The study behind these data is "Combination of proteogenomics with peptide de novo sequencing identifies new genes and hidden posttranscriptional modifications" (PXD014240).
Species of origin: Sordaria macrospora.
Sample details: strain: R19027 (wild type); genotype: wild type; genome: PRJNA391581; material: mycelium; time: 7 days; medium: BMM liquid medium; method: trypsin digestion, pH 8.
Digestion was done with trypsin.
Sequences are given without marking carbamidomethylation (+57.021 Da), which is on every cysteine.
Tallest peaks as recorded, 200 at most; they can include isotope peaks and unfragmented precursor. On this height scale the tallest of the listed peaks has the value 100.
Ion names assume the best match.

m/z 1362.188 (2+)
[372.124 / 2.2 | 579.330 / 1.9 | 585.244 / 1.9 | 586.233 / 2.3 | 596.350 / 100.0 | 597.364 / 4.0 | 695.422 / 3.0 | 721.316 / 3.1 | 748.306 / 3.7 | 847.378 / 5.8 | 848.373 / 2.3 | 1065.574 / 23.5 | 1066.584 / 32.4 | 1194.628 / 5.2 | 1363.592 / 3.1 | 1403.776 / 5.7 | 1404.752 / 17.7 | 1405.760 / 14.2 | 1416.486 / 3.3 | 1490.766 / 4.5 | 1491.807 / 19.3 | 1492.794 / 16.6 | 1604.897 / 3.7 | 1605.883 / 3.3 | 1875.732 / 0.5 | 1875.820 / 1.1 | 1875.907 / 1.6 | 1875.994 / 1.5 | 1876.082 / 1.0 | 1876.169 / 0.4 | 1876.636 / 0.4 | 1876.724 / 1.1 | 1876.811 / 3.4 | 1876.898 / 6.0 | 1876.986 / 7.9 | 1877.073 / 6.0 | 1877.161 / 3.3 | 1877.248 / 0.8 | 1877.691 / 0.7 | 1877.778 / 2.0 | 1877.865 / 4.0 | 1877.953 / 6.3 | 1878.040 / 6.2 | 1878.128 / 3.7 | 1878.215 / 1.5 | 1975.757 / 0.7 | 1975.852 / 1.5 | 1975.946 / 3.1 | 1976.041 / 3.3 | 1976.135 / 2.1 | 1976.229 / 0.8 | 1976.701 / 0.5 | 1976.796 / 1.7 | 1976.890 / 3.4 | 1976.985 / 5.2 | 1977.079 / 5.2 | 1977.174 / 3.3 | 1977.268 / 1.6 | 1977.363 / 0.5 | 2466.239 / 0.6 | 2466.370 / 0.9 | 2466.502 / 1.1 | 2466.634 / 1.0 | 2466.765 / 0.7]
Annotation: 596.350 -> y5 | 695.422 -> y6 +V | 1065.574 -> y9 +PSW | 1403.776 -> y12 +PIQ | 1876.986 -> y17 | 1976.041 -> y18 +V | 748.306 -> b6 | 847.378 -> b7 +V | 579.330 -> y5-NH3 | 585.244 -> int. PNCNV
Best match: YPNCNVVGTDISPIQPSWVPPNLR 90%
Mods: only the fixed ones
Explained intensity: 41%
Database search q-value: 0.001
Measured neutral mass: 2722.361 Da
Order not shown by the fragments: Y1-V6, G8-S12, P13-Q15, P16-W18, P20-R24